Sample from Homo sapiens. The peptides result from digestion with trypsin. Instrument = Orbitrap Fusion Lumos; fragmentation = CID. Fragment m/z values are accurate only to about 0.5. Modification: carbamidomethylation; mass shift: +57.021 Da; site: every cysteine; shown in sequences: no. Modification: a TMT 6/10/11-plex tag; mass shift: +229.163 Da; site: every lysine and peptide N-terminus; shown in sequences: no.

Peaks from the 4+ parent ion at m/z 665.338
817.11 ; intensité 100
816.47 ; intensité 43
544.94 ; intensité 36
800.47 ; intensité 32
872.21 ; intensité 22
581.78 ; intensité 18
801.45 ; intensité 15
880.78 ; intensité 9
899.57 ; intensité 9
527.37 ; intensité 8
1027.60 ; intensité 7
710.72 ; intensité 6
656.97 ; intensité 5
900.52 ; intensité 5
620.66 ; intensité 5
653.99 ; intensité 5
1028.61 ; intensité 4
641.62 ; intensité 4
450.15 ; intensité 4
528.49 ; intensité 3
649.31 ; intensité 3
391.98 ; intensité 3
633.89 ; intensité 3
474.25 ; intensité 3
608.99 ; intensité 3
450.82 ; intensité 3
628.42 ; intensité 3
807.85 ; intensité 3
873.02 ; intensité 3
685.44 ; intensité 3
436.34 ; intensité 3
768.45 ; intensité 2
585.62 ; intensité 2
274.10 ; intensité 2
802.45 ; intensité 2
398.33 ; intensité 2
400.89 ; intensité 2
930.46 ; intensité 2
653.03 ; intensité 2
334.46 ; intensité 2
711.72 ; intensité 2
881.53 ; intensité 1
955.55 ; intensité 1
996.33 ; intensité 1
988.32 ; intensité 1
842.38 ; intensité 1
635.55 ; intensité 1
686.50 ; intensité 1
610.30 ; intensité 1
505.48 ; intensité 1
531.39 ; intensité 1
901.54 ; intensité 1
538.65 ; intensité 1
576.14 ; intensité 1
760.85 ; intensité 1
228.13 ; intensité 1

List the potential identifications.
PAETGDVQPDIHLTSAEHENLR (99%)

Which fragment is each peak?
653.99 = y11++; 710.72 = y12++; 816.47 = y14++; 544.94 = y14+++; 880.78 = y15++; 398.33 = b2; 527.37 = b3; 628.42 = b4; 685.44 = b5; 800.47 = b6; 899.57 = b7; 1027.60 = b8; 581.78 = y15-H2O+++ or y15-NH3+++; 528.49 = b3 isotope; 686.50 = b5 isotope; 801.45 = b6 isotope; 900.52 = b7 isotope; 1028.61 = b8 isotope